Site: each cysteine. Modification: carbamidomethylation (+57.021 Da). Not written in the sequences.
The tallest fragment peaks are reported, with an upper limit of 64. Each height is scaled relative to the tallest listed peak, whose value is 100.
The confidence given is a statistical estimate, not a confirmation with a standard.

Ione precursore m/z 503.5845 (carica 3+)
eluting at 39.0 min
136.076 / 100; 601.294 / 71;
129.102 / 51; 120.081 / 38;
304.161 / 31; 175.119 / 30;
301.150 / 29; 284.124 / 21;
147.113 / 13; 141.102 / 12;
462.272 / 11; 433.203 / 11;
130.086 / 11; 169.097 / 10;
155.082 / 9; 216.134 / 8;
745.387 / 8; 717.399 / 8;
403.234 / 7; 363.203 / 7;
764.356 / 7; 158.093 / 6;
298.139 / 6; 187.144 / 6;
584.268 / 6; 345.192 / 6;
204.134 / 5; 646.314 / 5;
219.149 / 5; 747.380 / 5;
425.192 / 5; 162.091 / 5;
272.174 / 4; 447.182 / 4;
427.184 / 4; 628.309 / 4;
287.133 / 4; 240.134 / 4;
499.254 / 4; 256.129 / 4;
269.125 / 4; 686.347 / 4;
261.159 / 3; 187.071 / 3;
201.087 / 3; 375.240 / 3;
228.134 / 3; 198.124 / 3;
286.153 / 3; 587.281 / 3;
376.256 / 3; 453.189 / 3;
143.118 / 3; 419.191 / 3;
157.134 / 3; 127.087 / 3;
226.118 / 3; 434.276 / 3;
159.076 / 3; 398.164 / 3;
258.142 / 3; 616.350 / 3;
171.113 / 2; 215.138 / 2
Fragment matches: {"175.119": "y1", "304.161": "y2", "433.203": "y3", "601.294": "y5", "301.150": "y5(2+)", "764.356": "y6", "216.134": "b2", "363.203": "b3", "462.272": "b4", "616.350": "b6", "745.387": "b7", "158.093": "y1-NH3", "286.153": "y2-H2O", "287.133": "y2-NH3", "584.268": "y5-NH3", "198.124": "b2-H2O", "345.192": "b3-H2O", "434.276": "a4", "127.087": "internal PG-CO", "141.102": "internal PA-CO", "155.082": "internal PG", "159.076": "internal GE-CO", "169.097": "internal PA", "187.071": "internal GE", "201.087": "internal AE", "284.124": "internal PGE", "298.139": "internal PAE", "375.240": "internal KFV", "427.184": "internal PAEE", "120.081": "Imm-F", "136.076": "Imm-Y"}
ID: SKFVPGEYPAEER
Est. probability: 0.99
Modified residues: none
Calculated monoisotopic mass: 1507.7307 Da
Bonds covered: 9 of 12
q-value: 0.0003
From protein: Phosphoribosylaminoimidazole-succinocarboxamide synthase (purC, Q73PW0)
Protein's organism: Treponema denticola
Measured neutral mass: 1507.732 Da
Residues whose order the peaks leave open: S1-K2, P5-G6, P9-A10

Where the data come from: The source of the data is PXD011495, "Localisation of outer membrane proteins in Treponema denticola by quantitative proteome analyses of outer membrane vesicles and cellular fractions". This one is from Treponema denticola ATCC 35405. Experimental condition: strain: ATCC 35405. The digestion used trypsin. The experiment used Q Exactive as its mass spectrometer.